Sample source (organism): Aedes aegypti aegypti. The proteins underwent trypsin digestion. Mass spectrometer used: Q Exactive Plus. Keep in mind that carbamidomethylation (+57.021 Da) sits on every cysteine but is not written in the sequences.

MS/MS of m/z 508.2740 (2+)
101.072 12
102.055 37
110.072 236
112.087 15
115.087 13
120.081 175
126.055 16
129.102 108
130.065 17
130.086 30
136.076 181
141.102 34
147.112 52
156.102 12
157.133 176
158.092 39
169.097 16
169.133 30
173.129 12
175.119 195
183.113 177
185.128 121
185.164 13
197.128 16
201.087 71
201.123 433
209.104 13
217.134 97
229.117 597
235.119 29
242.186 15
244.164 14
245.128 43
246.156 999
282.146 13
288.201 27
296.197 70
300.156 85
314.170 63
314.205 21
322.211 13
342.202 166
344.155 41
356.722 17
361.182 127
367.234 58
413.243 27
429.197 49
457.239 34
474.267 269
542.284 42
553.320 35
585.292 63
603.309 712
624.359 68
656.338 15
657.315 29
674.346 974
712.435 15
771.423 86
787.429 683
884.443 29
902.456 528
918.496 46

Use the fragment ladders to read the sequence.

Precursor m/z 508.2740, charge 2+, neutral mass 1014.533 Da.

Starting from water plus a proton (19.018), the y series reads from the C-terminus:
y1 175.119: +156.101 = R
y2 246.156: +71.037 = A
y3 361.182: +115.026 = D
y4 474.267: +113.085 = L/I
y5 603.309: +129.042 = E
y6 674.346: +71.037 = A
y7 787.429: +113.083 = L/I
y8 902.456: +115.027 = D
Between the last y ion and the whole peptide (MH+): 113.08 = L/I

The b ladder begins at 1.007 (a proton) and is read from the N-terminus:
b2 229.117: +228.110 = a gap that fits D + L/I, or E + V, or M + P (order open)
b3 342.202: +113.085 = L/I
b4 413.243: +71.041 = A
b5 542.284: +129.041 = E

The assignment is LDLAELDAR, and calculation gives its mass as 1014.535 Da. Telling L from I takes more than these masses.

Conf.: high, 99%
Peak labels:
y2+ 246.156
y6+ 674.346
y5+ 603.309
y7+ 787.429
b2+ 229.117
y8+ 902.456
a2+ 201.123
y4+ 474.267
y1+ 175.119
int LA-CO 157.133
b3+ 342.202
y3+ 361.182
int LA 185.128
int DLA 300.156
int AE 201.087
int LAE 314.170
int DLAE 429.197
b5+ 542.284
y3-NH3+ 344.155
y1-NH3+ 158.092
imm. E 102.055
y4-NH3+ 457.239
y8-H2O+ 884.443
y6-NH3+ 657.315
b4+ 413.243
a3+ 314.205
imm. R-NH3 112.087
y6-H2O+ 656.338